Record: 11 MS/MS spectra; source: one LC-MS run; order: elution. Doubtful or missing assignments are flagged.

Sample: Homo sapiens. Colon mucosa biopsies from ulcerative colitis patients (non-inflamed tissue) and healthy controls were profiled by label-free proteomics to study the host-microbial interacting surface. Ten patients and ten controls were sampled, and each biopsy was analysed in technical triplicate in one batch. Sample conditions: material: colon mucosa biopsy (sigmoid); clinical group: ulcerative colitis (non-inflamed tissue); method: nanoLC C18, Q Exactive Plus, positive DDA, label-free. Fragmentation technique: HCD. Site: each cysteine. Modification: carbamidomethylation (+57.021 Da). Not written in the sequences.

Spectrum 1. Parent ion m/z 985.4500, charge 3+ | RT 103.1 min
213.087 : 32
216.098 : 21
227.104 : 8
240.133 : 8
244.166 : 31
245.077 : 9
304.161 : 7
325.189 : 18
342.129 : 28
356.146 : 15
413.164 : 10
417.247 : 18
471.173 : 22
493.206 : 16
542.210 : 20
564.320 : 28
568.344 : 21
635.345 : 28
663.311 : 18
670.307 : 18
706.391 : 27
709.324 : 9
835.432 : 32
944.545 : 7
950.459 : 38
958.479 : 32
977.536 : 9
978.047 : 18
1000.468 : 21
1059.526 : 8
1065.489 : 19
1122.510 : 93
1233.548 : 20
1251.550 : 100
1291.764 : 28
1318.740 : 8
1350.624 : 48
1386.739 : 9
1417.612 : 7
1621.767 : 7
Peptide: SVPDEEAKTTTTN[Deamidated]TQVEGDDEAAFLER
Probability correct: 65%
Could also be: SVPDEEAKTTTTNTQ[Deamidated]VEGDDEAAFLER (prob. 15%); SVPDEEAKTTTTNTQVEGDDEAAFLER as its M+1 isotope (prob. 10%)
Taxon: Homo sapiens | Measured neutral mass: 2953.328 Da
Peaks accounted for for the leading candidate:
* 1251.550 = y11
* 1122.510 = y10
* 1350.624 = y12
* 950.459 = y8
* 213.087 = PD internal
* 835.432 = y7
* 564.320 = y4
* 342.129 = PDE internal
* 706.391 = y6
* 471.173 = PDEE internal
* 1233.548 = y11-H2O
* 542.210 = PDEEA internal
* 1065.489 = y9
* 417.247 = y3
* 670.307 = PDEEAK internal
* 245.077 = DE internal
* 304.161 = y2

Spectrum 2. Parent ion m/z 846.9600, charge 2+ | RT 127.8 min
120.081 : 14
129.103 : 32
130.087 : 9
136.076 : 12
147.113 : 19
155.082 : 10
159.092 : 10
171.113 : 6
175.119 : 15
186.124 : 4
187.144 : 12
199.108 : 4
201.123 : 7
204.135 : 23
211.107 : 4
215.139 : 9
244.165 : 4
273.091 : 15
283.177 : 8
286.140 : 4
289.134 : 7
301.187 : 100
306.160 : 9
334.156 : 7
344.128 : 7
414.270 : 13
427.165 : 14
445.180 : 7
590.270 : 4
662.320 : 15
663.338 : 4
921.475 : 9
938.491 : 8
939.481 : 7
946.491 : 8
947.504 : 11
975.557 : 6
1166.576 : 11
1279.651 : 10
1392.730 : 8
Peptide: WFQQKYDGIILPGK
Probability correct: 90%
Precursor mass error: +1.1 ppm | Measured neutral mass: 1691.905 Da
Peaks accounted for:
* 301.187 = y3
* 129.103 = y1-H2O
* 204.135 = y2
* 147.113 = y1
* 120.081 = immonium F
* 414.270 = y4
* 136.076 = immonium Y
* 1166.576 = b9
* 159.092 = immonium W
* 1279.651 = b10
* 155.082 = PG internal
* 306.160 = a2
* 130.087 = y1-NH3
* 1392.730 = b11
* 283.177 = y3-H2O
* 334.156 = b2
* 975.557 = y9
* 171.113 = GI internal
* 590.270 = b4
* 286.140 = DGI internal
* 186.124 = y2-H2O

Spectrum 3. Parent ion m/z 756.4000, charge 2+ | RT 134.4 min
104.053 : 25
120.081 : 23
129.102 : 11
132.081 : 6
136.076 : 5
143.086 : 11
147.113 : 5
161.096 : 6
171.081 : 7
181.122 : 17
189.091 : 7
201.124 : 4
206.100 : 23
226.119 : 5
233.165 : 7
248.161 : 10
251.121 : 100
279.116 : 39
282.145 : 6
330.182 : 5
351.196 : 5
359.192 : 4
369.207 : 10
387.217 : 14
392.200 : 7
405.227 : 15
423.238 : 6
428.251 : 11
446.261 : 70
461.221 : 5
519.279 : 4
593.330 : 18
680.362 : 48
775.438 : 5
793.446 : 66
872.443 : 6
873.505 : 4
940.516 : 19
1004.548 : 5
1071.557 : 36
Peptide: [Acetyl]-LERMFLSFPTTK
Probability correct: 99%
Precursor mass error: +0.0 ppm | Taxon: Homo sapiens | Measured neutral mass: 1510.785 Da
Peaks accounted for:
* 251.121 = MF-CO internal
* 446.261 = y4
* 793.446 = y7
* 680.362 = y6
* 279.116 = MF internal
* 1071.557 = y9
* 104.053 = immonium M
* 120.081 = immonium F
* 940.516 = y8
* 593.330 = y5
* 428.251 = y4-H2O
* 129.102 = y1-H2O
* 248.161 = y2
* 392.200 = MFL internal
* 423.238 = b3-H2O
* 147.113 = y1
* 775.438 = y7-H2O
* 201.124 = LS internal

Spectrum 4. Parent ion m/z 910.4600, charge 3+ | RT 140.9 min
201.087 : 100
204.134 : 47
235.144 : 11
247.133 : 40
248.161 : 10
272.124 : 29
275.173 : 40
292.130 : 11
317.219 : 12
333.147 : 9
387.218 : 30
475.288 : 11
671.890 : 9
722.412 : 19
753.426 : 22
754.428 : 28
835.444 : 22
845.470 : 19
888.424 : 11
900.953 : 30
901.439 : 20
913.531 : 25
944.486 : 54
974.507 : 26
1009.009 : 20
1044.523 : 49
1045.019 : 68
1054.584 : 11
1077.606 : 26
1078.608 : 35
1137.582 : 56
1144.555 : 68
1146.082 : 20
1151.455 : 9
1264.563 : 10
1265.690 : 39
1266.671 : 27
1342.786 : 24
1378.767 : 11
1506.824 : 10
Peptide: [Acetyl]-RSRAEAESMYQIKYEELQSLAGK
Probability correct: 99%
Precursor mass error: +3.3 ppm | Taxon: Homo sapiens | Measured neutral mass: 2728.358 Da
Peaks accounted for:
* 201.087 = AE internal
* 1045.019 = y18 2+ 13C
* 1144.555 = y20 2+
* 1137.582 = y10
* 944.486 = y16 2+
* 1044.523 = y18 2+
* 204.134 = y2
* 275.173 = y3
* 1265.690 = y11
* 900.953 = y15 2+
* 272.124 = AEA internal
* 974.507 = y9
* 835.444 = y14 2+
* 1009.009 = y17 2+
* 845.470 = y8
* 292.130 = YQ internal
* 475.288 = y5
* 1378.767 = y12
* 1506.824 = y13

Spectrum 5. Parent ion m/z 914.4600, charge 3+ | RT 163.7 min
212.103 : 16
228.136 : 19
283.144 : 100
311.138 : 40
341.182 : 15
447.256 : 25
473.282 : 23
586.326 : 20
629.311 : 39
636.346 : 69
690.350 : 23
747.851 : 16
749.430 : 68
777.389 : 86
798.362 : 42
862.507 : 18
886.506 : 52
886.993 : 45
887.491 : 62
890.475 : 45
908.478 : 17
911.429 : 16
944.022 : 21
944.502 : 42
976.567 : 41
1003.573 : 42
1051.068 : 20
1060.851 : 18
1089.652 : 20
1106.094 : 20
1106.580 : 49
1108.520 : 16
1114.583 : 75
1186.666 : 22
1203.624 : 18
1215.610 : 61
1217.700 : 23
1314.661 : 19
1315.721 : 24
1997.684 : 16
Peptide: FYSDQNVDSRDPVQLNLLYVQAR as its M+1 isotope
Probability correct: 85%
Could also be: another sequence or form (prob. 15%)
Measured neutral mass: 2740.358 Da (M+1 peak)
Peaks accounted for:
* 283.144 = a2
* 1114.583 = y19 2+
* 636.346 = y5
* 749.430 = y6
* 1215.610 = y21 2+
* 886.506 = y15 2+
* 976.567 = y8
* 311.138 = b2
* 473.282 = y4
* 1217.700 = y10
* 944.022 = y16 2+
* 1106.094 = y19-NH3 2+
* 1089.652 = y9
* 228.136 = VQ internal
* 862.507 = y7

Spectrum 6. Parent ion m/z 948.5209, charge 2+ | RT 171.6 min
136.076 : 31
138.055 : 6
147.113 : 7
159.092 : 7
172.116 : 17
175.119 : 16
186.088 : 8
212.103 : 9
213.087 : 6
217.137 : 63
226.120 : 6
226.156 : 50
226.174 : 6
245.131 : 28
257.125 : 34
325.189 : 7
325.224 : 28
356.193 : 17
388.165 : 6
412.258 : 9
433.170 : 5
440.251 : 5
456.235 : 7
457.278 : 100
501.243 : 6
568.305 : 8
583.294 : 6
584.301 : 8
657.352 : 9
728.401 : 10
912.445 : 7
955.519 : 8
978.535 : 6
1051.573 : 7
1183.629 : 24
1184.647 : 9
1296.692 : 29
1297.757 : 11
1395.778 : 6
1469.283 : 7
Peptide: MIAGQVLDINLAAEPKVN
Probability correct: 90%
Precursor mass error: +4.5 ppm | Taxon: Homo sapiens | Measured neutral mass: 1895.027 Da
Peaks accounted for:
* 457.278 = y4
* 217.137 = a2
* 226.156 = PK internal
* 257.125 = AGQ internal
* 1296.692 = y12
* 245.131 = b2
* 325.224 = PKV internal
* 1183.629 = y11
* 356.193 = AGQV internal
* 728.401 = y7
* 657.352 = y6
* 412.258 = INLA internal
* 568.305 = y5-H2O
* 186.088 = GQ internal
* 955.519 = y9
* 1051.573 = y10-NH3
* 1395.778 = y13
* 501.243 = b5
* 583.294 = b6-NH3
* 440.251 = y4-NH3

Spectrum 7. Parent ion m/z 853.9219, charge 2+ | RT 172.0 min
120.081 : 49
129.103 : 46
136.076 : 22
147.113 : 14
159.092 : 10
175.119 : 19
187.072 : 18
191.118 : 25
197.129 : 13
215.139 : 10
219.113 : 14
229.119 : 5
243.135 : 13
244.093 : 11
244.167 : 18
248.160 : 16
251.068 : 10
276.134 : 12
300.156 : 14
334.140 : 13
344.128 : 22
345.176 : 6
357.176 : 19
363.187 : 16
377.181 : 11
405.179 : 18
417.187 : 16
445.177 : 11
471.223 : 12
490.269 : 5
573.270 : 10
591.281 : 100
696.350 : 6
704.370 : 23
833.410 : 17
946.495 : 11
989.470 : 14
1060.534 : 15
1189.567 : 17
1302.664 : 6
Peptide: AFGEIENIELPMDTK
Probability correct: 99%
Precursor mass error: +3.5 ppm | Taxon: Homo sapiens | Measured neutral mass: 1705.829 Da
Peaks accounted for:
* 591.281 = y5
* 120.081 = immonium F
* 129.103 = y1-H2O
* 191.118 = a2
* 704.370 = y6
* 344.128 = PMD internal
* 357.176 = IEN internal
* 187.072 = GE internal
* 405.179 = b4
* 833.410 = y7
* 1189.567 = y10
* 248.160 = y2
* 363.187 = y3
* 1060.534 = y9
* 219.113 = b2
* 147.113 = y1
* 300.156 = GEI internal
* 243.135 = EI internal
* 334.140 = FGE internal
* 276.134 = b3
* 946.495 = y8
* 445.177 = PMDT internal
* 244.093 = EN internal
* 377.181 = a4
* 573.270 = y5-H2O
* 215.139 = EI-CO internal
* 345.176 = y3-H2O
* 1302.664 = y11

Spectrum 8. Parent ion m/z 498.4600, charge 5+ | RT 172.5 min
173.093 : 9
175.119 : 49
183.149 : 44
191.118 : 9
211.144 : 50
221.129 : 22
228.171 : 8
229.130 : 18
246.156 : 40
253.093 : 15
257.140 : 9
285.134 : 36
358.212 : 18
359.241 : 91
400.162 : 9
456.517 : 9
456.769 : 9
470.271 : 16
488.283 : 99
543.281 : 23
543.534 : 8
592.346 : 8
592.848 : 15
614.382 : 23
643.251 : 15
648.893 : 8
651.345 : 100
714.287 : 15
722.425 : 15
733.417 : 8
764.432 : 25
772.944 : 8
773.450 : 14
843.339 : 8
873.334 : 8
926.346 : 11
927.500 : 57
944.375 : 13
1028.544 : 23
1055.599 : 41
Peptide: TAFHDNEETFLKKYLYEIAR
Probability correct: 90%
Precursor mass error: +8.1 ppm | Taxon: Homo sapiens | Measured neutral mass: 2487.264 Da
Peaks accounted for:
* 651.345 = y5
* 488.283 = y4
* 359.241 = y3
* 927.500 = y7
* 175.119 = y1
* 1055.599 = y8
* 246.156 = y2
* 285.134 = FH internal
* 764.432 = y6
* 229.130 = y2-NH3
* 470.271 = y4-H2O
* 722.425 = y11 2+
* 253.093 = HD internal
* 773.450 = y12 2+ 13C
* 944.375 = b8
* 173.093 = b2
* 257.140 = FH-CO internal
* 400.162 = FHD internal
* 772.944 = y12 2+
* 648.893 = y10 2+
* 592.346 = y9 2+

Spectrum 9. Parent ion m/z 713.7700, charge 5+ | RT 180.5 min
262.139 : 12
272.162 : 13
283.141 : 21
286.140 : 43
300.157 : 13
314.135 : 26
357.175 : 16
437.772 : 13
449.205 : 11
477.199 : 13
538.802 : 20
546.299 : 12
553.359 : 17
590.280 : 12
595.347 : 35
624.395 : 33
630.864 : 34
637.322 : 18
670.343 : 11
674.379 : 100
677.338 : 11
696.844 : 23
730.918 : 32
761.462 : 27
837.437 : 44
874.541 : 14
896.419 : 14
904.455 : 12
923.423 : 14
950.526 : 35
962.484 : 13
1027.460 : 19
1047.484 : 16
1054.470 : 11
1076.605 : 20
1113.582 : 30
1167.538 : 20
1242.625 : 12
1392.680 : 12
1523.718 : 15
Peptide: [Carbamyl]-KKVADALTNAVAHVDDMPNALSALSDLHAHKLR
Probability correct: 90%
Precursor mass error: -13.9 ppm | Taxon: Homo sapiens | Measured neutral mass: 3563.814 Da
Peaks accounted for:
* 674.379 = y12 2+
* 837.437 = y23 3+
* 286.140 = VAD internal
* 595.347 = y10 2+
* 630.864 = y11 2+
* 624.395 = y5
* 730.918 = y13 2+
* 761.462 = y6
* 283.141 = PNA internal
* 1076.605 = y9
* 538.802 = y9 2+
* 553.359 = y4
* 357.175 = VADA internal
* 874.541 = y7
* 300.157 = DAL internal
* 272.162 = ALS internal
* 437.772 = y7 2+

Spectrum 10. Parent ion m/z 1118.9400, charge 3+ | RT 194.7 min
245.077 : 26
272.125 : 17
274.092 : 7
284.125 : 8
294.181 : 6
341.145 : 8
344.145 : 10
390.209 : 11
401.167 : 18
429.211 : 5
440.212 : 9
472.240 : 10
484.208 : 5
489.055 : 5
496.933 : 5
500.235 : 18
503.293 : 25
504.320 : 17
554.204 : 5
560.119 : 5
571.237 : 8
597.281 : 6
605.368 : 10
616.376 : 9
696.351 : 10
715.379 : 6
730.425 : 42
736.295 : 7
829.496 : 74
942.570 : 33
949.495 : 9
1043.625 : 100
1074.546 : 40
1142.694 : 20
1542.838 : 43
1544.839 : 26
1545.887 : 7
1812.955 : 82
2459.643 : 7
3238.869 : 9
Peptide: [Carbamyl]-DAERDALNIETAIKTKGVDEVTIVNILTNR
Probability correct: 90%
Precursor mass error: +5.7 ppm | Taxon: Homo sapiens | Measured neutral mass: 3353.798 Da
Peaks accounted for:
* 1043.625 = y9
* 1812.955 = b16
* 829.496 = y7
* 1542.838 = y14
* 730.425 = y6
* 942.570 = y8
* 245.077 = DE internal
* 503.293 = y4
* 1142.694 = y10
* 401.167 = GVDE internal
* 272.125 = GVD internal
* 390.209 = y3
* 344.145 = VDE internal
* 616.376 = y5

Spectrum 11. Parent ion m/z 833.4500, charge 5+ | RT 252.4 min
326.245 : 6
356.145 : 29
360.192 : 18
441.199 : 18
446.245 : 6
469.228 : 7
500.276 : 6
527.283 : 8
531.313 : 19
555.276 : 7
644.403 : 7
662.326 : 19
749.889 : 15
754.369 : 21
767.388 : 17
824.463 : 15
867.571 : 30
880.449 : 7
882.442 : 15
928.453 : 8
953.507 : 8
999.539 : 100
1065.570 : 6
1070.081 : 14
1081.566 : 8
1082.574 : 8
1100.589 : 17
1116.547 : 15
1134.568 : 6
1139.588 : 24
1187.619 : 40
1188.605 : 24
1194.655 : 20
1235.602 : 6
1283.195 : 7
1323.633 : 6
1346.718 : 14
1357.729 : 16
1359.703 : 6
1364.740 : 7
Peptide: DKAGPHKEIYPYVIQELRPTLNELGISTPEELGLDKV as its M+1 isotope
Probability correct: 90%
Taxon: Homo sapiens | Measured neutral mass: 4162.214 Da (M+1 peak)
Peaks accounted for:
* 999.539 = y9
* 1187.619 = y11
* 356.145 = PEE internal
* 1139.588 = b10
* 531.313 = y5
* 360.192 = PYV internal
* 1100.589 = y10
* 1357.729 = y13
* 749.889 = b13 2+
* 1346.718 = b23 2+
* 1082.574 = y10-H2O
* 555.276 = PTLNE internal
* 644.403 = y6
* 469.228 = PEEL internal
* 500.276 = y9 2+